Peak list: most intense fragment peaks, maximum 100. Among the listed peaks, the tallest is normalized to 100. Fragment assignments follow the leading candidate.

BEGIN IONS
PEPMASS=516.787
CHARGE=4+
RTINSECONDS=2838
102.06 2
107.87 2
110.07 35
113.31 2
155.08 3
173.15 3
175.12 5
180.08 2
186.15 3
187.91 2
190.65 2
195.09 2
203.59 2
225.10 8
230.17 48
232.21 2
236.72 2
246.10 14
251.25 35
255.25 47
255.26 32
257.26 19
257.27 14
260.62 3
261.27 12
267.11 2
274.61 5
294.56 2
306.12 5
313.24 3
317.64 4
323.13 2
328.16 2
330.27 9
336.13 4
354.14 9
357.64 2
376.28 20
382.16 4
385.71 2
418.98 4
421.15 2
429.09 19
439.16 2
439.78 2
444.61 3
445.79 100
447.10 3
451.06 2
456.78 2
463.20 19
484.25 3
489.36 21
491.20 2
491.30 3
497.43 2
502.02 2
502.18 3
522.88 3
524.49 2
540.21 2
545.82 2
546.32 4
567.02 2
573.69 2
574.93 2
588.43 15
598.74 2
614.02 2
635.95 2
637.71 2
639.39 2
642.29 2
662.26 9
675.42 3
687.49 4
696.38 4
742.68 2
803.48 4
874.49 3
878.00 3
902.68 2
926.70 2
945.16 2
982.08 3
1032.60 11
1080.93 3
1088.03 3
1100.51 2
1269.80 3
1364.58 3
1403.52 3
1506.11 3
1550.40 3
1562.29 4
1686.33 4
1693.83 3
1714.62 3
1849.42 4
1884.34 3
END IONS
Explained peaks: imm. E (102.06); imm. H (110.07); b2 (225.10); tag ion (230.17); b4++ (246.10); b5++ (274.61); b3-H2O (336.13); b3 (354.14); y1 (376.28); a4 (463.20); y2 (489.36); b4 (491.20); b9-NH3++ (502.18); y5++ (522.88); y3 (588.43); y12+++ (614.02); b6 (662.26); y4 (687.49)
Hits:
- HSEHGNENDK(tmt)VVLK(tmt) | very high, 99%
Molecular formula: C83[13C]8H148N24[15N]2O28
Calculated mass: 2063.1165 Da
Intensity explained: 31%
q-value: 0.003
Residues the ladder does not order: H1-S2, E7-D9

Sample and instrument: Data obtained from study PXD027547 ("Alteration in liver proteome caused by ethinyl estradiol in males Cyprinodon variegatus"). This sample is of Cyprinodon variegatus origin. Sample conditions: run type: fraction series; material: liver; sex: male; TMT mix: 5 ethinyl estradiol 100 ng/L pools and 5 solvent control (DMSO) pools; time: 7 days exposure. Digestion enzyme: trypsin. Instrument used: LTQ Orbitrap Elite.